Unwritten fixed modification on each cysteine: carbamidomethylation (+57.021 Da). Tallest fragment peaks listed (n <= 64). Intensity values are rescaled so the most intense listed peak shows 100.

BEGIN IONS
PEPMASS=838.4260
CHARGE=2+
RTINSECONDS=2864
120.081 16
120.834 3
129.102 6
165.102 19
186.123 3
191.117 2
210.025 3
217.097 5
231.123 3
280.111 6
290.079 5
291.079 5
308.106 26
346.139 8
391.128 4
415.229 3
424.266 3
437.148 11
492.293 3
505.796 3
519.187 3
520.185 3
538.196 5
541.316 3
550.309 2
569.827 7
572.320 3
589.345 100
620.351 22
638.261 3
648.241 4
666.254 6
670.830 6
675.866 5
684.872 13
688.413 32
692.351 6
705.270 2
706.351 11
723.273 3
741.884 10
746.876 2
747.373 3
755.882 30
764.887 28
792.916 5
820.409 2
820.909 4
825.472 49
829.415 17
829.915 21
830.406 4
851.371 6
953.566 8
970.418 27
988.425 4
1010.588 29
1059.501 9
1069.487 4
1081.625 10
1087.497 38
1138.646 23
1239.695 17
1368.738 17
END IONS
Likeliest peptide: FCETGAGKHVPRAVF, 90%
PTMs: only the fixed ones
Mass error: +4.4 ppm
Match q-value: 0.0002
Organism: Homo sapiens
Ion assignments: imm F 120.081 | internal GK 186.123 | a2 280.111 | internal CE 290.079 | b2 308.106 | internal CET 391.128 | internal VPRA 424.266 | b3 437.148 | y4 492.293 | y9++ 505.796 | b4-H2O 520.185 | b4 538.196 | y10++ 541.316 | y11++ 569.827 | y5-NH3 572.320 | y5 589.345 | y12++ 620.351 | a6 638.261 | b6-H2O 648.241 | b6 666.254 | b12++ 670.830 | y13-H2O++ 675.866 | y13++ 684.872 | y6 688.413 | b7-H2O 705.270 | b13++ 706.351 | b7 723.273 | b14-H2O++ 746.876 | b14-NH3++ 747.373 | b14++ 755.882 | y14++ 764.887 | y7 825.472 | prec-H2O++ 829.415 | prec-NH3++ 829.915 | b8 851.371 | y8 953.566 | b9-H2O 970.418 | b9 988.425 | y9 1010.588 | a10 1059.501 | b10-H2O 1069.487 | y10 1081.625 | b10 1087.497 | y11 1138.646 | y12 1239.695 | y13 1368.738

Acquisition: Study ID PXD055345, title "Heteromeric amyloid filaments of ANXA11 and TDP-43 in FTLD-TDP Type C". Sample from Homo sapiens. Sample conditions: material: prefrontal cortex, sarkosyl-insoluble filament extract; clinical group: FTLD-TDP type C; extract: sarkosyl-insoluble, chymotrypsin digest; fraction: 1. The peptides come from proteins digested with chymotrypsin. Tandem mass spectra were obtained on Q Exactive Plus by means of HCD fragmentation.